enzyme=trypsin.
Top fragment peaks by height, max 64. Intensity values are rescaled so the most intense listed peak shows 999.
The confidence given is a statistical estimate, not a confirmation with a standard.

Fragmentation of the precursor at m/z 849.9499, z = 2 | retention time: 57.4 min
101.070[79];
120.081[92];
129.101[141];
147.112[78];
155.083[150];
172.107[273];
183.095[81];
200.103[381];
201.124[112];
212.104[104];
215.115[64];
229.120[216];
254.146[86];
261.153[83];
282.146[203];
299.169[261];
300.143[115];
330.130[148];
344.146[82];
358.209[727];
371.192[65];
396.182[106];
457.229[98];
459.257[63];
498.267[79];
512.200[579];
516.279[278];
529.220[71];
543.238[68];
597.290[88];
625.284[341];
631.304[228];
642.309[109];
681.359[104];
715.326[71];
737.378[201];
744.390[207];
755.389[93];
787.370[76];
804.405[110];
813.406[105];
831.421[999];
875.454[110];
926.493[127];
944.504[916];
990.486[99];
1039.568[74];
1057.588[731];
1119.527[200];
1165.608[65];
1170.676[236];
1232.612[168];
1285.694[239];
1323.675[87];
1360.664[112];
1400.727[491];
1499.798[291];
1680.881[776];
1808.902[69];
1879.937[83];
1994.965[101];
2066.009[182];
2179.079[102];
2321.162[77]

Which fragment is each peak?
831.421 = y8 | 944.504 = y9 | 1057.588 = y10 | 358.209 = y3 | 512.200 = b5-NH3 | 1400.727 = y13 | 200.103 = b2 | 625.284 = b6-NH3 | 1499.798 = y14 | 516.279 = y5 | 172.107 = a2 | 299.169 = b3 | 1285.694 = y12 | 1170.676 = y11 | 631.304 = y6 | 229.120 = internal DL | 744.390 = y7 | 282.146 = b3-NH3 | 737.378 = b7-H2O | 330.130 = internal VDD | 129.101 = y1-H2O | 926.493 = y9-H2O | 201.124 = internal LS | 642.309 = b6 | 396.182 = b4-H2O | 813.406 = y8-H2O | 212.104 = internal PN | 457.229 = internal DDLL | 755.389 = b7 | 1323.675 = b13-H2O | 261.153 = y2 | 344.146 = internal DDL | 101.070 = a1 | 498.267 = y5-H2O | 147.112 = y1 | 1039.568 = y10-H2O | 529.220 = b5 | 1165.608 = b11-H2O | 459.257 = y4

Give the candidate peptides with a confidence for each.
  QAVDDLLLSLDGTPNK 99%

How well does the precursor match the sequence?
The calculated m/z is 849.9491, so the error is +1.0 ppm.